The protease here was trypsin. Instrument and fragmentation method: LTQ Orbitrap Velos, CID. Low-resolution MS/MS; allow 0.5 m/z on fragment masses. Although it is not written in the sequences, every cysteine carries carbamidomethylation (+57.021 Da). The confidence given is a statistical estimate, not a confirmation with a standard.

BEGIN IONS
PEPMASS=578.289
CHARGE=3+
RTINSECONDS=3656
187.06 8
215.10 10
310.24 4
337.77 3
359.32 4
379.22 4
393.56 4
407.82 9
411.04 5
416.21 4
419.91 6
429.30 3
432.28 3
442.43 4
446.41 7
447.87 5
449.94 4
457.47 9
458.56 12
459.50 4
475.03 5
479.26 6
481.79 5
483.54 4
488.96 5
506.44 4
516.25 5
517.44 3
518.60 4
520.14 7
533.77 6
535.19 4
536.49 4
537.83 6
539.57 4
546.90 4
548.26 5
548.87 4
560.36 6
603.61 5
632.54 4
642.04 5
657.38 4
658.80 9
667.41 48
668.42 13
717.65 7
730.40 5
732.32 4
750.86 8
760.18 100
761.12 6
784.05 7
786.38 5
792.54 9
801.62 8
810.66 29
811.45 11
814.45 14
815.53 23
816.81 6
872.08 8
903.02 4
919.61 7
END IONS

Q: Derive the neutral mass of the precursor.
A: That works out to 1731.845 Da: (m/z − 1.00728) × 3.

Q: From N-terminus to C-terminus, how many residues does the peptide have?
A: The peptide has 14 residues.

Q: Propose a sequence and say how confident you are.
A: ITSDDKCVFPFIYK, probability 99%

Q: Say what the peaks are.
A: y12++ at 760.18, y5 at 667.41, y13++ at 810.66, y6 at 814.45, y5 M+1 at 668.42, b2 at 215.10, y6++ at 407.82, y10++ at 658.80, y7++ at 457.47, y12-H2O++ at 750.86, y2 at 310.24

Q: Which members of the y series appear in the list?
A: y2, y5, y6, y7, y10, y12 and y13.

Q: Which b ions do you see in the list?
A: b2.

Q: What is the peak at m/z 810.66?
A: m/z 810.66 is labelled y13++, which refers to the last 13 residues (TSDDKCVFPFIYK), charge 2+.